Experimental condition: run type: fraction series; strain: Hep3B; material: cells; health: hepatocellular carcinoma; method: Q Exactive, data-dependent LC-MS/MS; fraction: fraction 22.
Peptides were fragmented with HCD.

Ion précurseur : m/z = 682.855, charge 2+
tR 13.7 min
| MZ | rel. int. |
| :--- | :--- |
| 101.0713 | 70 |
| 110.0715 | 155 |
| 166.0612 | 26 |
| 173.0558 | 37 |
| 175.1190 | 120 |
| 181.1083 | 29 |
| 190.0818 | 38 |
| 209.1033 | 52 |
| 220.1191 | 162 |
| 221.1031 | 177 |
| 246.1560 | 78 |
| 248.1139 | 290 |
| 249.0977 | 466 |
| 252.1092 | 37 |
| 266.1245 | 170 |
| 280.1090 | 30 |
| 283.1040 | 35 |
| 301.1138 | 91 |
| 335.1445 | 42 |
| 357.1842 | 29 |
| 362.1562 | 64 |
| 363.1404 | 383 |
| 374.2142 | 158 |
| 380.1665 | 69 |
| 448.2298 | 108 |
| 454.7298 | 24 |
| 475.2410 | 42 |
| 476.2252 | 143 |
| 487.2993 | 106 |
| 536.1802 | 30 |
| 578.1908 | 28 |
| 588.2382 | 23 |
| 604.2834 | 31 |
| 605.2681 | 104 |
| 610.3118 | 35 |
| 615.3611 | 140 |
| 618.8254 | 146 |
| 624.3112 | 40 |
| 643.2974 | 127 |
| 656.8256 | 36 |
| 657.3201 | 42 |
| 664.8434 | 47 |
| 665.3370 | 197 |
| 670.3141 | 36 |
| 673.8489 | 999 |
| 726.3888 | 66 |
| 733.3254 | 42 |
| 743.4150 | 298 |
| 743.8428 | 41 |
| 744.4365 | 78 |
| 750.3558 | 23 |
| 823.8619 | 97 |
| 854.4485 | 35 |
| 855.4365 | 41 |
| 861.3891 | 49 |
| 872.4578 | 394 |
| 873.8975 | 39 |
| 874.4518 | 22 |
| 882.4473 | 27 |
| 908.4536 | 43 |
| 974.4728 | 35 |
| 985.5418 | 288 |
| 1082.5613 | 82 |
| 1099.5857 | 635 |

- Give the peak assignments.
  [(175.1190, "y1"), (246.1560, "y2"), (374.2142, "y3"), (487.2993, "y4"), (615.3611, "y5"), (743.4150, "y6"), (872.4578, "y7"), (985.5418, "y8"), (1099.5857, "y9"), (618.8254, "y10 2+"), (266.1245, "b2"), (380.1665, "b3"), (750.3558, "b6"), (357.1842, "y3-NH3"), (726.3888, "y6-NH3"), (854.4485, "y7-H2O"), (855.4365, "y7-NH3"), (1082.5613, "y9-NH3"), (610.3118, "y10-NH3 2+"), (248.1139, "b2-H2O"), (249.0977, "b2-NH3"), (362.1562, "b3-H2O"), (363.1404, "b3-NH3"), (475.2410, "b4-H2O"), (476.2252, "b4-NH3"), (604.2834, "b5-H2O"), (605.2681, "b5-NH3"), (733.3254, "b6-NH3"), (861.3891, "b7-NH3"), (974.4728, "b8-NH3"), (101.0713, "a1"), (673.8489, "prec-H2O 2+"), (252.1092, "int(HN)"), (110.0715, "imm H")]

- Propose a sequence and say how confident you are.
  QHNLEQQIQAR - 99%

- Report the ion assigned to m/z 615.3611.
  m/z 615.3611 is identified as y5, representing the last 5 residues (QIQAR), charge 1+.

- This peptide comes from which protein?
  Spectrin alpha chain, non-erythrocytic 1 (SPTAN1, Q13813), residues 2305 to 2315.

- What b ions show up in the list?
  b2, b3 and b6.

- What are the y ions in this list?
  y1, y2, y3, y4, y5, y6, y7, y8, y9 and y10.